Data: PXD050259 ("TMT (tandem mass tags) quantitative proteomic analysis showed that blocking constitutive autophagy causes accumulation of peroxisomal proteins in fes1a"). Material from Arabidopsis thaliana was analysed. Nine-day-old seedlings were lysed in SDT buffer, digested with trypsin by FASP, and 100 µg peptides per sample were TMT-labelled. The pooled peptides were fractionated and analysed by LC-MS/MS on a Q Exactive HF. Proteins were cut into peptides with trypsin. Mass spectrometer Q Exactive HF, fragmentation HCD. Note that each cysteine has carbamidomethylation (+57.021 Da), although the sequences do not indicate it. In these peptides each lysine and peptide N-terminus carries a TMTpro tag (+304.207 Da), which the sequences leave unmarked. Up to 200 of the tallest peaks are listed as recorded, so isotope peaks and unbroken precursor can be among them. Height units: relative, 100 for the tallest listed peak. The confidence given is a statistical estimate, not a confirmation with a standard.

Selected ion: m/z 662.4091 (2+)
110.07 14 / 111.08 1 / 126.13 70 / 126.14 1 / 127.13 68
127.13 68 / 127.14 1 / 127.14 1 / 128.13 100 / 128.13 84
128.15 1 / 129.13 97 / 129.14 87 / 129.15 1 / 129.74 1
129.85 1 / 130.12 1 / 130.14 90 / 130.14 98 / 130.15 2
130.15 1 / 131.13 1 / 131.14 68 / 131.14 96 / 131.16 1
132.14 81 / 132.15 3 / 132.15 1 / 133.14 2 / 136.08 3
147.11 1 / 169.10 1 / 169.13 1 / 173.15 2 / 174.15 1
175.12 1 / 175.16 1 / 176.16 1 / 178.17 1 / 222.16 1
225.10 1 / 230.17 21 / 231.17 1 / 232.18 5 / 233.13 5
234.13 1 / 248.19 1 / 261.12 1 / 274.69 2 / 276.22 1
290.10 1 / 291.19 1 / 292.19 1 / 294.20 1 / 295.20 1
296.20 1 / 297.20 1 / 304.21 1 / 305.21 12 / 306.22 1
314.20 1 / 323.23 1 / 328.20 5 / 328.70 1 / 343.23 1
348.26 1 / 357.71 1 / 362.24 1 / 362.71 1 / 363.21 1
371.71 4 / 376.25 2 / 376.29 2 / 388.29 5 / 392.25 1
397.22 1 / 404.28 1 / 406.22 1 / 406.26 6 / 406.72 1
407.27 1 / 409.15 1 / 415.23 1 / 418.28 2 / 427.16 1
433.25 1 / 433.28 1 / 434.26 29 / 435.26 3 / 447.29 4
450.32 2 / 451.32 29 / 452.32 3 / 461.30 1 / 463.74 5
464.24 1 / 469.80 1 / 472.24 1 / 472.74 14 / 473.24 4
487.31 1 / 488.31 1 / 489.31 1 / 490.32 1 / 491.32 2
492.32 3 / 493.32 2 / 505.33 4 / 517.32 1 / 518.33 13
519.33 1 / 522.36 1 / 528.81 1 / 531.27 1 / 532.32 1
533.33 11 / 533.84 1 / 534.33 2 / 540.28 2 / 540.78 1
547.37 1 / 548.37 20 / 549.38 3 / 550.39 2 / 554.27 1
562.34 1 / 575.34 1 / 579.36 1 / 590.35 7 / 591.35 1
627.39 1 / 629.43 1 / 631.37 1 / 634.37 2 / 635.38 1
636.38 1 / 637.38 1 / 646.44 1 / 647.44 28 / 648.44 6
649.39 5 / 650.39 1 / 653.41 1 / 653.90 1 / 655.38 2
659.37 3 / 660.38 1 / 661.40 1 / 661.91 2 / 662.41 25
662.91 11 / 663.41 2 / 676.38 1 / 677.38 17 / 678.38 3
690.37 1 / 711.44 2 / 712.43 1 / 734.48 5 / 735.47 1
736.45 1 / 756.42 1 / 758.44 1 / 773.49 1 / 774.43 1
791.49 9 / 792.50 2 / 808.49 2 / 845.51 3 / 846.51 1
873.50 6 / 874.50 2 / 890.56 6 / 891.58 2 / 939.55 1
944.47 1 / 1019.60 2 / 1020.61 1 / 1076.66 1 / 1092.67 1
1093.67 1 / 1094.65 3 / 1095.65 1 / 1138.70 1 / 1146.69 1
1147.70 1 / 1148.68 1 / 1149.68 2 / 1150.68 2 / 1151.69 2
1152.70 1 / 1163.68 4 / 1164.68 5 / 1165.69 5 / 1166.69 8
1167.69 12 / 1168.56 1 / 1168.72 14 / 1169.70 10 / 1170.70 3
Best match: EVGSPVK - firm, 99%
Mods: only the fixed ones | Theoretical neutral mass: 1322.8055 Da | Mass error: -1.4 ppm | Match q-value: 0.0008 | Protein: Elongation factor Ts, mitochondrial (EFTS, Q5XF75) | Neutral mass: 1322.804 Da
Peak labels: 451.32 is y1, 550.39 is y2, 647.44 is y3, 734.48 is y4, 791.49 is y5, 890.56 is y6, 434.26 is b1, 533.33 is b2, 590.35 is b3, 677.38 is b4, 774.43 is b5, 873.50 is b6, 629.43 is y3-H2O, 773.49 is y5-H2O, 659.37 is b4-H2O, 756.42 is b5-H2O, 406.26 is a1, 505.33 is a2, 649.39 is a4, 845.51 is a6, 653.41 is precursor-H2O(2+), 662.41 is precursor(2+), 305.21 is cleaved tag, 126.13 is reporter, 127.13 is reporter, 127.13 is reporter, 127.14 is reporter, 128.13 is reporter, 128.13 is reporter, 129.13 is reporter, 129.14 is reporter, 130.14 is reporter, 130.14 is reporter, 130.15 is reporter, 131.13 is reporter, 131.14 is reporter, 131.14 is reporter, 132.14 is reporter, 132.15 is reporter, 132.15 is reporter, 133.14 is reporter, 306.22 is cleaved tag 13C, 407.27 is a1 13C, 435.26 is b1 13C, 452.32 is y1 13C, 534.33 is b2 13C, 591.35 is b3 13C, 648.44 is y3 13C, 650.39 is a4 13C, 653.90 is precursor-H2O(2+) 13C, 660.38 is b4-H2O 13C, 662.91 is precursor(2+) 13C, 663.41 is precursor(2+) 13C2, 678.38 is b4 13C, 792.50 is y5 13C, 846.51 is a6 13C, 874.50 is b6 13C